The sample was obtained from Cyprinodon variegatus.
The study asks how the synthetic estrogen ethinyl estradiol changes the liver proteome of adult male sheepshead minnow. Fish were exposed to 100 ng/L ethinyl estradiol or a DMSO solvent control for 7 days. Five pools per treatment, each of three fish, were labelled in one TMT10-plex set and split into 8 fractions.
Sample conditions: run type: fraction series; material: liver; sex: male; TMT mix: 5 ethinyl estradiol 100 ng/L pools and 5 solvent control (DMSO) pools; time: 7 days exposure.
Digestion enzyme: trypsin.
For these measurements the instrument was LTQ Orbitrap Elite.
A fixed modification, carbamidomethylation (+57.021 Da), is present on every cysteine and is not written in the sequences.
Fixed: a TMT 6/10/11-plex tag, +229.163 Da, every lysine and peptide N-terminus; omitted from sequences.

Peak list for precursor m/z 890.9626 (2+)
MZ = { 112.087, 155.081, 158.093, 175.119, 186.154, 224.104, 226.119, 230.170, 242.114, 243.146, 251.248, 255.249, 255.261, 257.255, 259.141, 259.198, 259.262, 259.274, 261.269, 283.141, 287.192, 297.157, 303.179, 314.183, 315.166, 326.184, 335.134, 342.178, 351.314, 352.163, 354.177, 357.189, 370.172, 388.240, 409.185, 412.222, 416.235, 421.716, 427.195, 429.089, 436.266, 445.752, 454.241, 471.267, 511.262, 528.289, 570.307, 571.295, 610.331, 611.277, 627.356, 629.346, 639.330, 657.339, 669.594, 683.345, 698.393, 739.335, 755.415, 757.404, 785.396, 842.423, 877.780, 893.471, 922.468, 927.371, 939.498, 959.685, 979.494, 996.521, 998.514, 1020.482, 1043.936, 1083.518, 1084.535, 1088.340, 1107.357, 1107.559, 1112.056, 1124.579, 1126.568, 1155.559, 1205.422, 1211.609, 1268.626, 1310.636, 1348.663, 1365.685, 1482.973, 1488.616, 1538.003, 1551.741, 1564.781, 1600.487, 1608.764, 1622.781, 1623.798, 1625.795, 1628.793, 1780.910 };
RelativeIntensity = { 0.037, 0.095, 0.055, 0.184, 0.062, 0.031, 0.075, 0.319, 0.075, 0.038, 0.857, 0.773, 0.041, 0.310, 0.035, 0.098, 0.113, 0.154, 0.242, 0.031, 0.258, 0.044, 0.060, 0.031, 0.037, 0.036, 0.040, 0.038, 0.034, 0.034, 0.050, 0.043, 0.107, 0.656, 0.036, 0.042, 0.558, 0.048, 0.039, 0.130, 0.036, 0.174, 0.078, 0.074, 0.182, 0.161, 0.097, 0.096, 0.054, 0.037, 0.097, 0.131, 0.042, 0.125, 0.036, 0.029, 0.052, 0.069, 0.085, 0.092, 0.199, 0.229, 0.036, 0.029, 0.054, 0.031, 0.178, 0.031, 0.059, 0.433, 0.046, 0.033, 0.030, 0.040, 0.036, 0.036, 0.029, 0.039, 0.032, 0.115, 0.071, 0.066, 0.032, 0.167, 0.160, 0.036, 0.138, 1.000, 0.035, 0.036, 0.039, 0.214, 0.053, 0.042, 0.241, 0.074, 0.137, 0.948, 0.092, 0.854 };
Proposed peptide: GEPGSQGPSGAVGPAGAR (99%)
Modified residues: only the fixed ones
Calculated monoisotopic mass: 1779.9067 Da
Share of listed intensity explained: 56%
Backbone bonds with an ion: 14 of 17
Taxon: Cyprinodon variegatus
Observed mass: 1779.911 Da
Residues the ladder does not order: P8-S9, P14-A15, G16-A17
Marked peaks:
1365.685	y16
1780.910	parent
388.240	a2
416.235	b2
996.521	y12
230.170	tag ion
287.192	b1
842.423	b7
785.396	b6
175.119	y1
511.262	y6-NH3
939.498	y11
1211.609	y14
528.289	y6
1268.626	y15
1348.663	y16-NH3
629.346	a5
657.339	b5
1124.579	y13
370.172	int. PGSQ
259.198	a1
570.307	b4
627.356	y7
155.081	int. PG
757.404	a6
755.415	y9
454.241	y5-NH3
226.119	int. GPA
242.114	int. PGS
471.267	y5
303.179	y3
979.494	y12-NH3
158.093	y1-NH3
922.468	y11-NH3
610.331	y7-NH3
698.393	y8
297.157	int. PAGA
357.189	y4-NH3
639.330	b5-H2O
1083.518	b10
1107.559	y13-NH3
427.195	int. PGSQG
112.087	Imm-R-NH3
315.166	int. SGAV
283.141	int. QGP
224.104	int. PGS-H2O
683.345	y16(2+)